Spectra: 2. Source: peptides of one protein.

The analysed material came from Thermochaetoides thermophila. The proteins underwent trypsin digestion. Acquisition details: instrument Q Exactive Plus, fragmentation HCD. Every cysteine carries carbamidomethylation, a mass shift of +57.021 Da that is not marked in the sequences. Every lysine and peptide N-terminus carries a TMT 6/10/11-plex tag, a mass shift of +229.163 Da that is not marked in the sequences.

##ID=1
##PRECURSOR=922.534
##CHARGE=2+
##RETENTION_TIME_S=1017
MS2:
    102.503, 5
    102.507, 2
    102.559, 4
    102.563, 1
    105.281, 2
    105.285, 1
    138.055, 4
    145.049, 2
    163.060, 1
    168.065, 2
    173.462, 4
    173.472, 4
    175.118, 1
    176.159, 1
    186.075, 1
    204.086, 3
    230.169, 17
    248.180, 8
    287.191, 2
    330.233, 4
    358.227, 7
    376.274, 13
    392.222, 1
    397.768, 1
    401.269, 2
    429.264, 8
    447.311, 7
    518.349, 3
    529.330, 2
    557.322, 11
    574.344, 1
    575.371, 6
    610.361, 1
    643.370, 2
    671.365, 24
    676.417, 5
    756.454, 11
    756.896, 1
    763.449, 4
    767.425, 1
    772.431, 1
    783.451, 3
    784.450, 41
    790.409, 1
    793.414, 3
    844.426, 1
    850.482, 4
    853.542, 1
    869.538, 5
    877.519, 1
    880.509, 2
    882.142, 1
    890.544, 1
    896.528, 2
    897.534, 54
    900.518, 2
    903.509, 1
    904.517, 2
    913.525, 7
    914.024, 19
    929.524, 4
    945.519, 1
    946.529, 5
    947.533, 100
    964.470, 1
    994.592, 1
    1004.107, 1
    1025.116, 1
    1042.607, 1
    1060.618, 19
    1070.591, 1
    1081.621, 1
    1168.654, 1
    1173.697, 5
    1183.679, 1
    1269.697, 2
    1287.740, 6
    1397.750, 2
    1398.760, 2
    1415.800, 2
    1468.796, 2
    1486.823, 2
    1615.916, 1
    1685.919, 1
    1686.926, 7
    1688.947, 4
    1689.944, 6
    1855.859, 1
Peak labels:
y1 +K: 376.274
y2 +A: 447.311
y3 +A: 518.349
y4 +G: 575.371
y5 +T: 676.417
y6 +S: 763.449
y7 +S: 850.482
y8 +P: 947.533
y9 +I: 1060.618
y10 +I: 1173.697
y11 +N: 1287.740
y12 +Q: 1415.800
b1 +G: 287.191
b2 +A: 358.227
b3 +A: 429.264
b4 +Q: 557.322
b5 +N: 671.365
b6 +I: 784.450
b7 +I: 897.534
b8 +P: 994.592
b9 +S: 1081.621
b10 +S: 1168.654
b11 +T: 1269.697
b13 +GA: 1397.750
b14 +A: 1468.796
y8-18: 929.524
y9-18: 1042.607
b6-17: 767.425
b7-17: 880.509
a2: 330.233
a3: 401.269
a4: 529.330
a5: 643.370
a6: 756.454
a7: 869.538
prec-18^2: 913.525
prec-17^2: 914.024
whole tag: 230.169
b13 isotope: 1398.760
Sequence: GAAQNIIPSSTGAAK (confidence 0.99)

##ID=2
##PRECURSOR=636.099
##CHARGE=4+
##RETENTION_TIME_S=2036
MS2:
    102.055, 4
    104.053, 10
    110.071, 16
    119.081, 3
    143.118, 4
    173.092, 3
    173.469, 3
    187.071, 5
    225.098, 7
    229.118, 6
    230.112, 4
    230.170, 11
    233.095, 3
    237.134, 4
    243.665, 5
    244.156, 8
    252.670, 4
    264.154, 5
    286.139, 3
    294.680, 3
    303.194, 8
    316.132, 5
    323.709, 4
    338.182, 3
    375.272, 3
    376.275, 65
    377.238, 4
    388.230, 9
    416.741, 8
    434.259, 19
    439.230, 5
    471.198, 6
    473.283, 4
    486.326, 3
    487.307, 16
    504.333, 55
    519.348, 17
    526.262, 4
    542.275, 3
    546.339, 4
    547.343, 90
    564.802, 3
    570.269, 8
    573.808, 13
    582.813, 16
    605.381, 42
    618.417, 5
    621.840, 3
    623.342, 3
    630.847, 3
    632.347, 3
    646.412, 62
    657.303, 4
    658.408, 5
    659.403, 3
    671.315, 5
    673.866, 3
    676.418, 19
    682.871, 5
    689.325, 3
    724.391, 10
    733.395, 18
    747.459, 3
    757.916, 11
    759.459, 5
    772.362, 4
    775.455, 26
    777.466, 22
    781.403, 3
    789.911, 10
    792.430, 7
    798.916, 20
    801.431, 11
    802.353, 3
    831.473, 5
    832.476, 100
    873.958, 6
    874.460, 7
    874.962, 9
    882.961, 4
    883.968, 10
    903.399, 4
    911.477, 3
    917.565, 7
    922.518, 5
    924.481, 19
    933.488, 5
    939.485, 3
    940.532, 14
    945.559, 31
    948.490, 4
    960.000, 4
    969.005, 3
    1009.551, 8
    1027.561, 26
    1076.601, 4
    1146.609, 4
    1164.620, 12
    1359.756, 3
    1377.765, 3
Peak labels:
y1 +K: 376.275
y2 +Q: 504.333
y2^2: 252.670
y3 +T: 605.381
y3^2: 303.194
y4 +A: 676.418
y5 +T: 777.466
y6 +Y: 940.532
y7 +S: 1027.561
y8 +H: 1164.620
y8^2: 582.813
y9^2 +V: 632.347
y10^2 +T: 682.871
y11^2 +T: 733.395
y12^2 +M: 798.916
y14^2 +GL: 883.968
y15^2 +E: 948.490
b1 +F: 377.238
b2 +G: 434.259
b3 +I: 547.343
b4 +V: 646.412
b5 +E: 775.455
b6 +G: 832.476
b7 +L: 945.559
b8 +M: 1076.601
b11 +TTV: 1377.765
b12^2 +H: 757.916
b13^2 +S: 801.431
b14^2 +Y: 882.961
b15^2 +T: 933.488
b16^2 +A: 969.005
y2-18: 486.326
y2-17: 487.307
y2-17^2: 244.156
y3-17^2: 294.680
y4-18: 658.408
y5-18: 759.459
y6-18: 922.518
y7-18: 1009.551
y8-18: 1146.609
y8-18^2: 573.808
y9-18^2: 623.342
y10-18^2: 673.866
y11-18^2: 724.391
y12-18^2: 789.911
y14-18^2: 874.962
y15-18^2: 939.485
b11-18: 1359.756
b13-18^2: 792.430
b14-18^2: 873.958
b15-18^2: 924.481
b16-18^2: 960.000
a3: 519.348
a4: 618.417
a5: 747.459
a7: 917.565
int(TA): 173.092
int(EG): 187.071
int(HS): 225.098
int(VE): 229.118
int(TQ): 230.112
int(MT): 233.095
int(VH): 237.134
int(VEG): 286.139
int(TVH): 338.182
int(TTVH): 439.230
imm E: 102.055
imm M: 104.053
imm H: 110.071
whole tag: 230.170
b14-18^2 isotope: 874.460
Sequence: FGIVEGLMTTVHSYTATQK (confidence 0.99)

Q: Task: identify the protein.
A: Glyceraldehyde-3-phosphate dehydrogenase (CTHT_0004880, G0RXZ8, Chaetomium thermophilum).

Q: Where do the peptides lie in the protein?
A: FGIVEGLMTTVHSYTATQK (167-185), GAAQNIIPSSTGAAK (200-214).

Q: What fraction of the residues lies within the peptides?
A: 34 of the 338 residues, or 10%.